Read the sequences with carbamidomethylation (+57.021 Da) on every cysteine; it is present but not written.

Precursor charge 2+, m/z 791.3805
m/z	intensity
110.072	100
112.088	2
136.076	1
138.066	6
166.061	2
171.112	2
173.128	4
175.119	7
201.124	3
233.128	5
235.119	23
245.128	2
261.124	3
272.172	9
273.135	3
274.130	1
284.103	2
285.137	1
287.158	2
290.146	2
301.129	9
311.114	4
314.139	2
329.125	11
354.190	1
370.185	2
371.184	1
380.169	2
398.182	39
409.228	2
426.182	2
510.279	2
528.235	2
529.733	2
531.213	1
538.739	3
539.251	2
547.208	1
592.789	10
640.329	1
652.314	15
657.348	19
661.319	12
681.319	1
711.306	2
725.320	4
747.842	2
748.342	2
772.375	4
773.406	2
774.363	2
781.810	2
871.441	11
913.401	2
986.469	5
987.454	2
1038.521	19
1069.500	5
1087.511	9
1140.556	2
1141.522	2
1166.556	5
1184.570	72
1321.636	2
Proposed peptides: {"PYHPTDVDFTHPR": 0.99}
Molecular formula: C72H100N20O21
Mass error: +5.8 ppm
Matched intensity: 79%
Stretches of unproven order: P1-Y2
Interpreted peaks: [(110.07, "immonium H"), (1184.57, "y10"), (398.18, "b3"), (235.12, "internal HP"), (657.35, "y5"), (652.31, "y11-H2O^2"), (661.32, "y11^2"), (871.44, "y7"), (592.79, "y10^2"), (1087.51, "y9"), (301.13, "internal YH"), (272.17, "y2"), (175.12, "y1"), (986.47, "y8"), (1166.56, "y10-H2O"), (1069.50, "y9-H2O"), (233.13, "a2"), (772.38, "y6"), (273.14, "internal YH-CO"), (261.12, "b2"), (1321.64, "y11"), (380.17, "b3-H2O"), (112.09, "immonium R-NH3"), (409.23, "y3"), (370.19, "a3"), (510.28, "y4"), (711.31, "b6"), (136.08, "immonium Y")]

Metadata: Enzymatic digestion was performed using trypsin. MS/MS on Q Exactive HF, fragmentation by HCD.